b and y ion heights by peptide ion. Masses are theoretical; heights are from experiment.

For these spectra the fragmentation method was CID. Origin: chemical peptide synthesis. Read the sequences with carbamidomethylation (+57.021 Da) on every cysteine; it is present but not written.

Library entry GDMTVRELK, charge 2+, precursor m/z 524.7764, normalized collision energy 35
260.197; 31.0 y2
373.232; 4.0 y6++
389.239; 1.0 y3
405.144; 3.0 b4
438.752; 100.0 y7++
496.266; 4.0 y8++
504.212; 2.0 b5
545.341; 8.0 y4
644.409; 10.0 y5
660.313; 4.0 b6
745.457; 13.0 y6
789.356; 62.0 b7
876.497; 2.0 y7
902.440; 28.0 b8

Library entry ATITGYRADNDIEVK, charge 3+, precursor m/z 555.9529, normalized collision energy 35
173.092; 4.7 b2
246.181; 4.7 y2
286.176; 1.2 b3
359.193; 2.3 y6++
382.208; 2.3 b7++
387.224; 14.0 b4
444.245; 1.2 b5
475.241; 2.3 b9++
488.308; 2.3 y4
530.275; 11.6 y9++
532.262; 5.8 b10++
589.775; 2.3 b11++
607.309; 1.2 b6
611.807; 11.6 y10++
640.318; 58.2 y11++
690.841; 97.7 y12++
710.839; 3.5 b13++
717.378; 2.3 y6
747.383; 100.0 y13++
760.373; 3.5 b14++
797.907; 5.8 y14++

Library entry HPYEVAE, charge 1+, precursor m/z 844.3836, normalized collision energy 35
235.119; 3.0 b2
318.166; 15.0 y3
398.182; 4.0 b3
447.209; 2.0 y4
527.225; 11.0 b4
610.272; 100.0 y5
626.293; 35.0 b5
697.330; 42.0 b6
707.325; 69.0 y6

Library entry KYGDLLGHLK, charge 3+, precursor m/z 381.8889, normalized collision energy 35
130.602; 2.4 y2++
147.113; 4.8 y1
199.132; 4.8 y3++
227.642; 10.7 y4++
260.197; 8.3 y2
284.184; 16.7 y5++
340.726; 44.0 y6++
345.695; 2.4 b6++
349.187; 20.2 b3
374.205; 3.6 b7++
397.256; 4.8 y3
398.240; 1.2 y7++
426.751; 8.3 y8++
442.735; 10.7 b8++
454.277; 100.0 y4
464.214; 26.2 b4
499.277; 11.9 b9++
508.282; 66.7 y9++
567.361; 16.7 y5
577.298; 47.6 b5
690.382; 1.2 b6

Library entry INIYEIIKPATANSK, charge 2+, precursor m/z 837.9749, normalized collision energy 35
341.218; 6.0 b3
348.188; 3.0 y3
419.225; 3.0 y4
504.282; 2.0 b4
520.273; 12.0 y5
521.816; 1.0 y10++
586.338; 5.0 y11++
591.310; 3.0 y6
633.324; 24.0 b5
667.869; 23.0 y12++
688.362; 100.0 y7
724.411; 25.0 y13++
746.408; 40.0 b6
764.922; 1.0 b14++
781.433; 11.0 y14++
816.457; 63.0 y8
859.492; 19.0 b7
929.541; 55.0 y9
987.587; 4.0 b8
1042.625; 34.0 y10
1155.677; 3.0 b10
1171.668; 27.0 y11
1256.725; 2.0 b11
1327.762; 2.0 b12
1334.731; 20.0 y12
1441.805; 5.0 b13
1447.816; 3.0 y13
1528.837; 3.0 b14

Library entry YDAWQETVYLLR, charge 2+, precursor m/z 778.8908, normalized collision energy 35
279.098; 15.0 b2
288.203; 15.0 y2
350.135; 22.0 b3
401.287; 25.0 y3
447.258; 2.0 y7++
511.287; 2.0 y8++
536.214; 25.0 b4
564.350; 100.0 y4
604.327; 46.0 y9++
639.846; 30.0 y10++
663.419; 22.0 y5
664.273; 24.0 b5
697.359; 7.0 y11++
764.466; 33.0 y6
793.315; 10.0 b6
893.509; 57.0 y7
894.363; 32.0 b7
993.431; 32.0 b8
1021.568; 89.0 y8
1156.495; 21.0 b9
1207.647; 33.0 y9
1269.579; 14.0 b10
1278.684; 17.0 y10
1382.663; 17.0 b11

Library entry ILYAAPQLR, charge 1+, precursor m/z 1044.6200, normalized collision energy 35
390.239; 9.4 b3
416.262; 18.8 y3
461.276; 15.6 b4
513.314; 100.0 y4
532.313; 21.9 b5
584.352; 53.1 y5
629.366; 9.4 b6
655.389; 43.8 y6
757.424; 34.4 b7
818.452; 40.6 y7
870.508; 40.6 b8
931.536; 12.5 y8

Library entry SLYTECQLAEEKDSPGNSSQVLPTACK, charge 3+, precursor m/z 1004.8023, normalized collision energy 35
307.143; 5.0 y2
364.187; 2.0 b3
378.181; 4.0 y3
465.234; 1.0 b4
479.228; 3.0 y4
576.281; 100.0 y5
594.277; 2.0 b5
602.803; 2.0 y11++
679.840; 58.0 y13++
689.365; 45.0 y6
723.356; 12.0 y14++
754.308; 1.0 b6
780.870; 3.0 y15++
784.351; 4.0 b13++
788.433; 15.0 y7
827.867; 8.0 b14++
844.917; 24.0 y16++
876.393; 3.0 b15++
882.366; 4.0 b7
904.904; 3.0 b16++
909.439; 27.0 y17++
916.492; 10.0 y8
961.925; 15.0 b17++
973.960; 37.0 y18++
995.450; 6.0 b8
1009.478; 2.0 y19++
1048.958; 8.0 b19++
1066.487; 27.0 b9
1090.556; 15.0 y10
1112.987; 7.0 b20++
1130.050; 6.0 y21++
1162.521; 44.0 b21++
1195.530; 7.0 b10
1204.599; 4.0 y11
1210.065; 76.0 y22++
1219.063; 71.0 b22++
1261.620; 4.0 y12
1267.589; 1.0 b23++
1274.586; 23.0 y23++
1318.113; 3.0 b24++
1324.573; 29.0 b11
1353.632; 6.0 b25++
1358.673; 16.0 y13
1406.642; 28.0 y25++
1433.647; 3.0 b26++
1445.705; 2.0 y14
1452.667; 2.0 b12
1560.732; 3.0 y15
1567.694; 7.0 b13
1654.726; 22.0 b14
1922.844; 1.0 b17

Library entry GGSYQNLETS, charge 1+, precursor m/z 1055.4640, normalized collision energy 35
493.204; 4.0 b5
563.267; 7.0 y5
607.247; 10.0 b6
691.326; 13.0 y6
720.331; 44.0 b7
849.374; 85.0 b8
854.389; 10.0 y7
941.421; 6.0 y8
950.421; 100.0 b9
998.443; 2.0 y9

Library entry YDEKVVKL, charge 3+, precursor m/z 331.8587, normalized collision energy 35
132.102; 3.0 y1
229.670; 10.0 y4++
260.197; 6.0 y2
268.621; 2.0 b4++
279.098; 26.0 b2
293.718; 5.0 y5++
318.155; 2.0 b5++
358.239; 47.0 y6++
359.265; 19.0 y3
408.140; 4.0 b3
415.753; 100.0 y7++
431.737; 3.0 b7++
458.334; 6.0 y4
536.235; 2.0 b4

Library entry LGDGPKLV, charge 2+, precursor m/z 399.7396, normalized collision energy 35
118.086; 10.0 y1
171.113; 30.0 b2
228.663; 14.0 y4++
231.170; 14.0 y2
286.140; 26.0 b3
314.687; 4.0 y6++
341.200; 14.0 b7++
343.161; 45.0 b4
359.265; 2.0 y3
456.318; 25.0 y4
513.340; 35.0 y5
568.309; 26.0 b6
628.366; 76.0 y6
681.393; 100.0 b7
685.388; 48.0 y7